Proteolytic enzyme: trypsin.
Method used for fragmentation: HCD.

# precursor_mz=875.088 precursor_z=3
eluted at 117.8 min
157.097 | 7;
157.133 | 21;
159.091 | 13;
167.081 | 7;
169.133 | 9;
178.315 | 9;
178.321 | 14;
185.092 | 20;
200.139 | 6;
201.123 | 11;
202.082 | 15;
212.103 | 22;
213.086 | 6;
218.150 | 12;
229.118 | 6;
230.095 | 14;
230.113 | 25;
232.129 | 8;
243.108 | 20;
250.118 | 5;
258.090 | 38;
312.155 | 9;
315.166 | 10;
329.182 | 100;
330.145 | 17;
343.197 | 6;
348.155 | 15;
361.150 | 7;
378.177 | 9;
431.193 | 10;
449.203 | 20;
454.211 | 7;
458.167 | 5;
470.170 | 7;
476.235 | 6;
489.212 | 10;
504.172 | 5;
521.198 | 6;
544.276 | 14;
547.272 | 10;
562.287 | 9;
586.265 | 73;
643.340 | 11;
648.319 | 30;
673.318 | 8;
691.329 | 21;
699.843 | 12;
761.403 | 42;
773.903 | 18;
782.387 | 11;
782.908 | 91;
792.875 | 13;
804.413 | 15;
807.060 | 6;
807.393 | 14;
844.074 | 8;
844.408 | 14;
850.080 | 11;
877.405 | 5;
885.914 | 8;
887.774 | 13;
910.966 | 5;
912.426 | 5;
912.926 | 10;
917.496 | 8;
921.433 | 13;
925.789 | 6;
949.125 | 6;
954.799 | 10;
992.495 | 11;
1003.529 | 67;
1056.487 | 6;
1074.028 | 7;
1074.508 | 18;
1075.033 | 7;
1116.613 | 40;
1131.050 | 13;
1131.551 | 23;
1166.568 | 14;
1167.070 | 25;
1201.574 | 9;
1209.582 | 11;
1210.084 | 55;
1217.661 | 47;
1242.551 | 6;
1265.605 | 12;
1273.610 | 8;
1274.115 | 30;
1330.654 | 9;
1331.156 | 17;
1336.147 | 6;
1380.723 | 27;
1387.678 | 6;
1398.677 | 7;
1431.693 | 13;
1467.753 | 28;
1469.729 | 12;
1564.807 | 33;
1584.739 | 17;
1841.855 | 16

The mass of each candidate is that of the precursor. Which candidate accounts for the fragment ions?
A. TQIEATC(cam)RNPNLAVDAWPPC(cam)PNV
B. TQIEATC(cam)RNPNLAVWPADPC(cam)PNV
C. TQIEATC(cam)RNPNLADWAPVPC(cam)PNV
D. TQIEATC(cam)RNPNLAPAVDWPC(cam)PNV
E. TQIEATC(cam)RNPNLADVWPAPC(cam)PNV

(C)
Matched b and y ions by option: 10 for A, 10 for B, 15 for C, 10 for D and 12 for E.

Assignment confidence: 0.99
Fragment annotation: immonium W 159.091, b2-H2O 212.103, b2-NH3 213.086, b2 230.113, y2 232.129, y3-NH3 312.155, y3 329.182, b3 343.197, int. PVPC(cam) 454.211, y4 489.212, y5 586.265, b12-NH3^2 691.329, b12^2 699.843, y7 782.387, b14^2 792.875, b15-NH3^2 877.405, b15^2 885.914, b16-H2O^2 912.426, b16-NH3^2 912.926, b16^2 921.433, b9-H2O 1056.487, b9 1074.508, b12 1398.677, b14 1584.739, b16 1841.855